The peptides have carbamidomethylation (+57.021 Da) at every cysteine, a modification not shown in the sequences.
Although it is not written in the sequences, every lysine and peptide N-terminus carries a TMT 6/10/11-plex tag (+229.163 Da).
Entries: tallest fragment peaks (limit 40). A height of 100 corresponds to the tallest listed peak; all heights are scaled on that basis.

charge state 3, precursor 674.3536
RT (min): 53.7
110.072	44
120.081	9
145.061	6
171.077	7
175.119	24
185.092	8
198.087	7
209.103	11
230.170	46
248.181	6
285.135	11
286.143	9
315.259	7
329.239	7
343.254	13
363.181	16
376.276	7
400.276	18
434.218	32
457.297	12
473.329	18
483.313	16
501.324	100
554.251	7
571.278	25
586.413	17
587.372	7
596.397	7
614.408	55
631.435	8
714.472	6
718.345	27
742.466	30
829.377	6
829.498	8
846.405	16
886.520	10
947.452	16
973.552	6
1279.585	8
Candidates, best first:
  LGTIQSGSTTQFHAGMR	almost certain
Modifications: only the fixed ones; Formula: C83[13C]4H142N25[15N]O27S; Error: +1.3 ppm; Intensity explained: 90%; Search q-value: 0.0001; Precursor neutral mass: 2020.039 Da; Order not shown by the fragments: G15-M16
Fragment matches: 175.119 -> y1, 363.181 -> y3, 434.218 -> y4, 571.278 -> y5, 286.143 -> y5^2, 718.345 -> y6, 846.405 -> y7, 947.452 -> y8, 1279.585 -> y12, 343.254 -> b1, 400.276 -> b2, 501.324 -> b3, 614.408 -> b4, 742.466 -> b5, 829.498 -> b6, 886.520 -> b7, 973.552 -> b8, 554.251 -> y5-NH3, 829.377 -> y7-NH3, 483.313 -> b3-H2O, 596.397 -> b4-H2O, 315.259 -> a1, 473.329 -> a3, 586.413 -> a4, 714.472 -> a5, 145.061 -> int. SG, 209.103 -> int. HA, 285.135 -> int. FH, 110.072 -> Imm-H, 120.081 -> Imm-F, 230.170 -> cleaved tag

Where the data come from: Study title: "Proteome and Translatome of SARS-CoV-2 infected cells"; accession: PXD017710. The sample analysed here came from Homo sapiens. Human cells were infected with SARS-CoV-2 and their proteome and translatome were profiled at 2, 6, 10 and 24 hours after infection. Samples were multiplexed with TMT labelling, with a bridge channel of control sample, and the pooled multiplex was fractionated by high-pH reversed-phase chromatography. Experimental condition: run type: fraction series; material: cells; fraction: 8. enzyme=trypsin. Run on Q Exactive HF, fragmented with HCD.